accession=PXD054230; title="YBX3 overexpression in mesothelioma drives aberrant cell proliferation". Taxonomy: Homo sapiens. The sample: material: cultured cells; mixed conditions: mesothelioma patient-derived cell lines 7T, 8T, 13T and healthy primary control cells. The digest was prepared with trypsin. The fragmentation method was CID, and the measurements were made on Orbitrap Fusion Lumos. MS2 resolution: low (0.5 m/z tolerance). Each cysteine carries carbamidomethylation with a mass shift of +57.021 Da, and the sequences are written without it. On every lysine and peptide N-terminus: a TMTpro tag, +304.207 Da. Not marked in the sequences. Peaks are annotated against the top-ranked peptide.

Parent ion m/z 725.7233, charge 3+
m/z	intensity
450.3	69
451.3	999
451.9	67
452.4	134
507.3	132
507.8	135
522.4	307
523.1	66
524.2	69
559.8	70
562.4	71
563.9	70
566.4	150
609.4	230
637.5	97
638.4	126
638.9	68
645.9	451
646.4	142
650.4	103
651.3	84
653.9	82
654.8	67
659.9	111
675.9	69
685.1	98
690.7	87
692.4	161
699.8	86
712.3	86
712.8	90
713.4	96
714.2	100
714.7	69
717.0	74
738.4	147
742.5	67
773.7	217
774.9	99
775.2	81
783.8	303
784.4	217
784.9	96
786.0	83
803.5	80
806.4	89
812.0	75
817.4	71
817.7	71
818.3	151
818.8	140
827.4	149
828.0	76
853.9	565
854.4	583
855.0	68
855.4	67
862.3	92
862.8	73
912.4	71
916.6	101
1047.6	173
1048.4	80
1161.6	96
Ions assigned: 451.3 (y1 +K) | 522.4 (y2 +A) | 609.4 (y3 +S) | 738.4 (y4 +E) | 507.8 (y6(2+) +EF) | 562.4 (b3 +GEA) | 803.5 (b5 +QL) | 916.6 (b6 +L) | 1047.6 (b7 +M) | 524.2 (b7(2+)) | 1161.6 (b8 +N) | 645.9 (b9(2+) +E) | 783.8 (b11(2+) +FE) | 827.4 (b12(2+) +S) | 862.8 (b13(2+) +A) | 854.4 (b13-H2O(2+)) | 1048.4 (b7+i)
Putative peptide: GEAQLLMNEFESAK (firm)
Modified residues: only the fixed ones | Chemical formula: C83[13C]14H157N19[15N]4O30S | Error: -2.7 ppm | Share of listed intensity explained: 45% | Bond coverage: 10 of 13